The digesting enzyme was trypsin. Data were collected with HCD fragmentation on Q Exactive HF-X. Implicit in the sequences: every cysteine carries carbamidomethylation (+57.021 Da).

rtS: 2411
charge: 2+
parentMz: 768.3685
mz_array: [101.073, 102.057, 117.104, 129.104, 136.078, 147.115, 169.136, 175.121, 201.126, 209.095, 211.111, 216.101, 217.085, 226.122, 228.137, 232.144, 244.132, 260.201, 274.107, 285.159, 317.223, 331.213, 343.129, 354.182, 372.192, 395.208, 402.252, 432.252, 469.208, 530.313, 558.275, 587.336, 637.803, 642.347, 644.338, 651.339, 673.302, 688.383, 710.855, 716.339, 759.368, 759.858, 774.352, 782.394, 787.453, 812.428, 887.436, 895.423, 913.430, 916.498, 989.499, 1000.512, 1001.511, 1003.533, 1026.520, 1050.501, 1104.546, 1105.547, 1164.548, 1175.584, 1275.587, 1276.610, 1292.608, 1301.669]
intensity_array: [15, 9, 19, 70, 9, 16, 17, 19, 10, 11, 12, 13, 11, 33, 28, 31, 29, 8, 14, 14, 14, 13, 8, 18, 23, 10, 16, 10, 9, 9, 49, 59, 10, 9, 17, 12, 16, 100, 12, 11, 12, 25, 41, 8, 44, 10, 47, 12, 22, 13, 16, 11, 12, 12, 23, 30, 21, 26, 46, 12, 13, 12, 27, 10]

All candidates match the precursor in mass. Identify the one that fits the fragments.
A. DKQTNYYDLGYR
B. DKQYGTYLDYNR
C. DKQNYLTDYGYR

C - DKQNYLTDYGYR. How many b and y ions does each candidate match? 7 for A, 6 for B and 12 for C.

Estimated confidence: 99%
Ions assigned:
immonium Q: 101.073
immonium Y: 136.078
y1+: 175.121
b2-H2O+: 226.122
b2+: 244.132
b3-H2O+: 354.182
b3+: 372.192
y3+: 395.208
b4-NH3+: 469.208
y4+: 558.275
y10-H2O++: 637.803
y5+: 673.302
y11++: 710.855
precursor-H2O++: 759.368
precursor-NH3++: 759.858
y6+: 774.352
y7+: 887.436
y8+: 1050.501
y9+: 1164.548
y10-NH3+: 1275.587
y10+: 1292.608